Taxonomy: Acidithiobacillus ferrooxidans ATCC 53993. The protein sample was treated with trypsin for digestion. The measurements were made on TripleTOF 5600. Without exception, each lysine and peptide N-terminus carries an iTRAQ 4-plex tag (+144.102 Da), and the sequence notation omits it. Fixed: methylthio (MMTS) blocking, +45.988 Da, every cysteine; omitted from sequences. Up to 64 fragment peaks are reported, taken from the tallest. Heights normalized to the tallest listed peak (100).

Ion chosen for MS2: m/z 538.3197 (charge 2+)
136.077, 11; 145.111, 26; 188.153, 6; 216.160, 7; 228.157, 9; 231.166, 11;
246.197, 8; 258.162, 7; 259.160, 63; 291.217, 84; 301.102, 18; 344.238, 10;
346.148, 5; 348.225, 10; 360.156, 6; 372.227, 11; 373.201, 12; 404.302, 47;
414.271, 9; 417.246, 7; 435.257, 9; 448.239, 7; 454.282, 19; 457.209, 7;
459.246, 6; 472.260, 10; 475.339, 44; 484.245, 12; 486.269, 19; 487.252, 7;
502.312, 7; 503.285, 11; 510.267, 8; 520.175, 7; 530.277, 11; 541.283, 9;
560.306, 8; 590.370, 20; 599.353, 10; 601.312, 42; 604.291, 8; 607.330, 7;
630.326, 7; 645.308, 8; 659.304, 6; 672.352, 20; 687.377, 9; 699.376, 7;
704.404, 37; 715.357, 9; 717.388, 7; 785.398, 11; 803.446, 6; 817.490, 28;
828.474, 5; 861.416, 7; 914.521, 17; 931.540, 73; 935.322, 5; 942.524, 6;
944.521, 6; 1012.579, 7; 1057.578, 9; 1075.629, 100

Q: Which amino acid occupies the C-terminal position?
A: Lysine, K.

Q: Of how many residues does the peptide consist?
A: It has 7 residues.

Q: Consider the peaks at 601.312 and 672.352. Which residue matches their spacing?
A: For a gap of 71.040, the match is alanine (A), with residue mass 71.037.

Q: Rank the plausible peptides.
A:
- NINDALK [0.99]

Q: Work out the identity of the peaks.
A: {"145.111": "intact tag", "291.217": "y1", "344.238": "a2", "404.302": "y2", "475.339": "y3", "590.370": "y4", "601.312": "b4", "672.352": "b5", "687.377": "y5-NH3", "704.404": "y5", "817.490": "y6"}

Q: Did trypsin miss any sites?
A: None were missed.